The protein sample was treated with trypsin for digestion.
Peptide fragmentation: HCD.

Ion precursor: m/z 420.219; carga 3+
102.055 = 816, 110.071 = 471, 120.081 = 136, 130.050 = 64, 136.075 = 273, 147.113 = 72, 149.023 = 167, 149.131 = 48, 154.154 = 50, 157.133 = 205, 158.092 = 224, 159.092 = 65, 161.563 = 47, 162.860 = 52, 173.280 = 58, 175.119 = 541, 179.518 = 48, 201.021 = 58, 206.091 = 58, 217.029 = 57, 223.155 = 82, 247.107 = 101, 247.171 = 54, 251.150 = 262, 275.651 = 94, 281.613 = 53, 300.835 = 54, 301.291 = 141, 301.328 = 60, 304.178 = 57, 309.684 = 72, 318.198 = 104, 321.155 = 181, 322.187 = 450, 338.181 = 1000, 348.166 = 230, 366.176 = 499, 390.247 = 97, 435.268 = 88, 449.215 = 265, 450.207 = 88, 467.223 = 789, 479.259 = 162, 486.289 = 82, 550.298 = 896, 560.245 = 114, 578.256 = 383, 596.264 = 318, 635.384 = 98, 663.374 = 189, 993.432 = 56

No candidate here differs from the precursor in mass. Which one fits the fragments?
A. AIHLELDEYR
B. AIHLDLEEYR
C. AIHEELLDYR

Candidate B: AIHLDLEEYR. Matched b and y fragment ions: 6 for A, 9 for B and 3 for C.

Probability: 99%
Fragment matches: 102.055: imm(E), 110.071: imm(H), 136.075: imm(Y), 157.133: a2, 158.092: y1-NH3, 175.119: y1, 223.155: internal IH-CO, 251.150: internal IH, 275.651: b5^2, 304.178: b3-H2O, 321.155: y2-NH3, 322.187: b3, 338.181: y2, 366.176: internal HLD, 435.268: b4, 449.215: y3-H2O, 467.223: y3, 479.259: internal IHLD, 550.298: b5, 578.256: y4-H2O, 596.264: y4, 635.384: a6, 663.374: b6